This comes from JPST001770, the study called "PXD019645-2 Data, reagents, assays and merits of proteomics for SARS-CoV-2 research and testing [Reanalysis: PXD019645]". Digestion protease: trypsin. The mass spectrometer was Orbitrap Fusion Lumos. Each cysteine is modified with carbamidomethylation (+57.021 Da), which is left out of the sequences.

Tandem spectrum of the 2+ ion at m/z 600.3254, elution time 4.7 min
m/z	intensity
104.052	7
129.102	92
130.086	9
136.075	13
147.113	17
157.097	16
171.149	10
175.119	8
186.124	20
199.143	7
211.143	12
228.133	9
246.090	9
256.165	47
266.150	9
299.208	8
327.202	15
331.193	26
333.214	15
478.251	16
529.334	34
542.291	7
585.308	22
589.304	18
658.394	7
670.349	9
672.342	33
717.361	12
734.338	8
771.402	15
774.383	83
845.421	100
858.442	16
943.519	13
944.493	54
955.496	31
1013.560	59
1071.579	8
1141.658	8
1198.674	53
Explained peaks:
129.102 a2
157.097 b2
171.149 int VV-CO
175.119 y1
199.143 int VV
228.133 int VAG
256.165 b3
327.202 int VVAG
589.304 y6
717.361 y7
774.383 y8
845.421 y9
944.493 y10
Candidates:
#1 GVVVAGQSQAGAR | 99%
Theoretical neutral mass: 1198.6418 Da; Precursor mass error: -4.7 ppm; Bond coverage: 7 of 12; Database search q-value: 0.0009; Observed mass: 1198.636 Da